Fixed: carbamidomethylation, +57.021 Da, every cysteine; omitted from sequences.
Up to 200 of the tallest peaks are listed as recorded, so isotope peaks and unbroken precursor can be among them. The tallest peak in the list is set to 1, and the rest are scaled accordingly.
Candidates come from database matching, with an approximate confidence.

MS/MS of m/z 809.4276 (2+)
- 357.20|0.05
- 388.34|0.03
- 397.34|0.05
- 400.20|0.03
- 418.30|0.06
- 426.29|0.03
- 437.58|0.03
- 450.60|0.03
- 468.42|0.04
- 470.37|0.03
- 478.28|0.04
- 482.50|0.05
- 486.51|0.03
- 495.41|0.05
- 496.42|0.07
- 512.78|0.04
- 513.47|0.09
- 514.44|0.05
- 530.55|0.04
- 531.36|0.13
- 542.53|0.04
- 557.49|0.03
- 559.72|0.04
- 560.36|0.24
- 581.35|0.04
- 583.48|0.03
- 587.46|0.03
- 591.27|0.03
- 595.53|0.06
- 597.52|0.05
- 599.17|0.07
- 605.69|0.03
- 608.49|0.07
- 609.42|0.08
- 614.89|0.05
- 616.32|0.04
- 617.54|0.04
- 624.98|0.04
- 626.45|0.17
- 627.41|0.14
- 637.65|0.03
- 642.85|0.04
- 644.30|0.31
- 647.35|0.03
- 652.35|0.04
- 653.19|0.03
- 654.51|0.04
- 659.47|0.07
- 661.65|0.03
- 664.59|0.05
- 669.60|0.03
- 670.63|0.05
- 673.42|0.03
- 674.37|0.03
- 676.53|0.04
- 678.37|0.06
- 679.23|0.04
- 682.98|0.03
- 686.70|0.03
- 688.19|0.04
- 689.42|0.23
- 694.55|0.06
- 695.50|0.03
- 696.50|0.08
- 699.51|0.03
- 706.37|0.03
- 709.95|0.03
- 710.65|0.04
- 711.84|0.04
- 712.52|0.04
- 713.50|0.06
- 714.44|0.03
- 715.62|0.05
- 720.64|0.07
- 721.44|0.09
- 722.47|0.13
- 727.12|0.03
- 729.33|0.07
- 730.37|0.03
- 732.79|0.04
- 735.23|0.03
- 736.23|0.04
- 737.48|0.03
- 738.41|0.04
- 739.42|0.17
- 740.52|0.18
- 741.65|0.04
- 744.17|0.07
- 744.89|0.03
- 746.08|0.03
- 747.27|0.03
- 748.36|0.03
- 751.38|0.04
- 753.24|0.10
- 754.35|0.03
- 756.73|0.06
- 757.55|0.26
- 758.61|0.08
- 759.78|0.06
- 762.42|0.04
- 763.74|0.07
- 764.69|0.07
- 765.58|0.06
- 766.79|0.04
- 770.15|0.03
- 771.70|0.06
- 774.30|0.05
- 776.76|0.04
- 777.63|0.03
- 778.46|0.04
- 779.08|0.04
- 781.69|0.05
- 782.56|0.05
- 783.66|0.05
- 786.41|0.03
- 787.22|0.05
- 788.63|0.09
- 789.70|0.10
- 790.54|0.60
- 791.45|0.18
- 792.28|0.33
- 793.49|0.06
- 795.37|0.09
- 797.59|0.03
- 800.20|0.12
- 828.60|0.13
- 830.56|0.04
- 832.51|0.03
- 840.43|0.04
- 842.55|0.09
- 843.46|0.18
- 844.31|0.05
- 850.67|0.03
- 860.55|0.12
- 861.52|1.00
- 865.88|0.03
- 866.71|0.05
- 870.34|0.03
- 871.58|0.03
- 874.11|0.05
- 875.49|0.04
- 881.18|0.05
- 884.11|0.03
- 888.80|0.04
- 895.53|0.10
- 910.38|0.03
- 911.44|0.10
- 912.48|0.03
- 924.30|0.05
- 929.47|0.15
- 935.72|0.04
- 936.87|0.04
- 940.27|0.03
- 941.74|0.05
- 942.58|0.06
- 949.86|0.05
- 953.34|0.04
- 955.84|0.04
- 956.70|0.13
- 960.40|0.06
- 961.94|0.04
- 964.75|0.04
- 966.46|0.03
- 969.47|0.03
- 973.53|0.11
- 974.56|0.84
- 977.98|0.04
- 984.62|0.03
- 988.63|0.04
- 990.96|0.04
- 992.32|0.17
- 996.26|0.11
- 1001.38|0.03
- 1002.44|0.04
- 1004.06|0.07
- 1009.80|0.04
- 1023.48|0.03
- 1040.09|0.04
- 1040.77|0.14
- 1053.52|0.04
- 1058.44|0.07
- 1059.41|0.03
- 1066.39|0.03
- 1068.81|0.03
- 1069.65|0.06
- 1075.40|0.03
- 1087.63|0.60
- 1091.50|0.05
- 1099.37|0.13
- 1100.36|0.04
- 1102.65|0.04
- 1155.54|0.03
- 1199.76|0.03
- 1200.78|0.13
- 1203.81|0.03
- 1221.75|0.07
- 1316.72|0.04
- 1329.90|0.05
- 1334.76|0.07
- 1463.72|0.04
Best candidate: SSNELLLATEYLEK[+8.0142]
ID confidence: 0.99
Mods: a heavy SILAC label on K14 | Elemental formula: C65[13C]6H116N14[15N]2O26 | Monoisotopic mass: 1616.8389 Da | Mass error: +1.1 ppm | Explained intensity: 42% | Protein: Transcription termination/antitermination protein NusA (nusA, A0A0H3K8E2) | Stretches of unproven order: N3-E4
Matched peaks: 397.34 (y3); 400.20 (b4-H2O); 418.30 (b4); 513.47 (b5-H2O); 531.36 (b5); 560.36 (y4); 626.45 (b6-H2O); 644.30 (b6); 689.42 (y5); 722.47 (y12²⁺); 739.42 (b7-H2O); 740.52 (b7-NH3); 741.65 (b7-NH3+i); 757.55 (b7); 758.61 (b7+i); 790.54 (y6); 791.45 (y6+i); 828.60 (b8); 843.46 (y7-H2O); 844.31 (y7-H2O+i); 861.52 (y7); 911.44 (b9-H2O); 929.47 (b9); 974.56 (y8); 1087.63 (y9); 1200.78 (y10); 1221.75 (b11); 1334.76 (b12); 1463.72 (b13)

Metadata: Organism of origin: Staphylococcus aureus subsp. aureus str. Newman. The protease used was trypsin. Ions fragmented via CID. Fragment tolerance: 0.5 m/z.